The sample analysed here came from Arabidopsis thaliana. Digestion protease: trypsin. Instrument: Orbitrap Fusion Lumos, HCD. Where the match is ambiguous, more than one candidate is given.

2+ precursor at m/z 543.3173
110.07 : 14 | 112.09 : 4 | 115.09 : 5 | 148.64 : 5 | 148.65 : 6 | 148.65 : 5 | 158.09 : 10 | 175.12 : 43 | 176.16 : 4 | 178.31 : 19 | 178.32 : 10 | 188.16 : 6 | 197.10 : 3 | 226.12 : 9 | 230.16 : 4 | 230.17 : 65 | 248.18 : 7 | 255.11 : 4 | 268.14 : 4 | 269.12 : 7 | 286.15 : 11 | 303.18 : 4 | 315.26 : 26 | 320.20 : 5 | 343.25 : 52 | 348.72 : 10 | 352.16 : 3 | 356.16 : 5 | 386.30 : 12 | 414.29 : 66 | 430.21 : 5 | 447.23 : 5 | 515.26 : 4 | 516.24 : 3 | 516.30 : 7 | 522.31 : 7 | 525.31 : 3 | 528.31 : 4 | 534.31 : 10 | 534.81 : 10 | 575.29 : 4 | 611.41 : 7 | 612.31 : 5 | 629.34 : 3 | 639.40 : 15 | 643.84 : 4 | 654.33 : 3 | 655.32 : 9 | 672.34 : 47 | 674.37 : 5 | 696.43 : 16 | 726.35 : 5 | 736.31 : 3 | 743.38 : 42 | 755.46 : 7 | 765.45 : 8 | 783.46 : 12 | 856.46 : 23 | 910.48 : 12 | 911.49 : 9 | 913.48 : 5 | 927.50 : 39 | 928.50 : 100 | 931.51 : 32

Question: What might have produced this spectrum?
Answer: [TMT6plex]-LAPQGSQR
Certainty: confident

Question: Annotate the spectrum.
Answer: 112.09 (immonium R-NH3); 158.09 (y(1)-NH3); 175.12 (y(1)); 226.12 (int(PQ)); 230.17 (tag ion); 286.15 (y(2)-NH3); 303.18 (y(2)); 315.26 (a(1)); 343.25 (b(1)); 386.30 (a(2)); 414.29 (b(2)); 430.21 (y(4)-NH3); 447.23 (y(4)); 534.31 (precursor-H2O^2); 534.81 (precursor-NH3^2); 575.29 (y(5)); 611.41 (a(4)); 639.40 (b(4)); 654.33 (y(6)-H2O); 655.32 (y(6)-NH3); 672.34 (y(6)); 696.43 (b(5)); 726.35 (y(7)-NH3); 743.38 (y(7)); 755.46 (a(6)); 765.45 (b(6)-H2O); 783.46 (b(6))

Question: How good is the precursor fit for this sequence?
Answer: Calculated m/z 543.3169 implies an error of +0.8 ppm.